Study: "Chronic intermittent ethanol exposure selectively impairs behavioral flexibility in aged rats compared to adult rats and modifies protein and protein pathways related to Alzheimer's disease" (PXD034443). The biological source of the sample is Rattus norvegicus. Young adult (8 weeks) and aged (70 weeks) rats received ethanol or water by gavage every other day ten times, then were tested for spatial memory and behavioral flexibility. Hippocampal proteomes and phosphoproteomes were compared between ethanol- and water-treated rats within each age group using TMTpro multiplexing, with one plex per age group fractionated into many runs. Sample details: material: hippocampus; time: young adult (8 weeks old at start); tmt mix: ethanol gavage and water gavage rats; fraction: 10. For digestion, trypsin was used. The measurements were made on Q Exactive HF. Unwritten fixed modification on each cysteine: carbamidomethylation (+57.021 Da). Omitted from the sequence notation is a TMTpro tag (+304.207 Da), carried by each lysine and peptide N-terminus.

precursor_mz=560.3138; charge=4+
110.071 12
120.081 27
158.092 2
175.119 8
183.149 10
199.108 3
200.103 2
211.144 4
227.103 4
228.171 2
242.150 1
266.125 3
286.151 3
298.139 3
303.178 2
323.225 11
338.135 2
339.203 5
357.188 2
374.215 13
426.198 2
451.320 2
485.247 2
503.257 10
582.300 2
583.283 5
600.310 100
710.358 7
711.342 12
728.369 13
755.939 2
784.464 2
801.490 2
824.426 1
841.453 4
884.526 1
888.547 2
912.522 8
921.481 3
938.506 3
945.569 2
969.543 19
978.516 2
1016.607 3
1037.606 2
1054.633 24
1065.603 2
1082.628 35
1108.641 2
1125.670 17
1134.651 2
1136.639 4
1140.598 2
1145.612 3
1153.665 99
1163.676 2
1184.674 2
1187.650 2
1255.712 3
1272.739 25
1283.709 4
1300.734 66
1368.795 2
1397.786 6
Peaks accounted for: [(110.071, "H immonium"), (120.081, "F immonium"), (158.092, "y1-17"), (175.119, "y1"), (183.149, "int. PL-28"), (199.108, "int. PE-28"), (200.103, "int. AQ"), (211.144, "int. PL"), (227.103, "int. PE"), (242.150, "int. LQ"), (286.151, "y2-17"), (298.139, "int. PEA"), (303.178, "y2"), (339.203, "int. PLQ"), (357.188, "y3-17"), (374.215, "y3"), (426.198, "int. QPEA"), (485.247, "y4-18"), (503.257, "y4"), (582.300, "y5-18"), (583.283, "y5-17"), (600.310, "y5"), (710.358, "y6-18"), (711.342, "y6-17"), (728.369, "y6"), (755.939, "b11(2+)"), (784.464, "b4"), (824.426, "y7-17"), (841.453, "y7"), (884.526, "a5"), (912.522, "b5"), (921.481, "y8-17"), (938.506, "y8"), (969.543, "b6"), (1054.633, "a7"), (1065.603, "b7-17"), (1082.628, "b7"), (1125.670, "a8"), (1136.639, "b8-17"), (1153.665, "b8"), (1272.739, "a9"), (1283.709, "b9-17"), (1300.734, "b9"), (1397.786, "b10")]
Proposed peptide: HQTLQGLAFPLQPEAQR, probability 99%
Theoretical neutral mass: 2237.2241 Da; Matched intensity: 92%; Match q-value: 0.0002; Order not fixed by the main ion series: H1-L4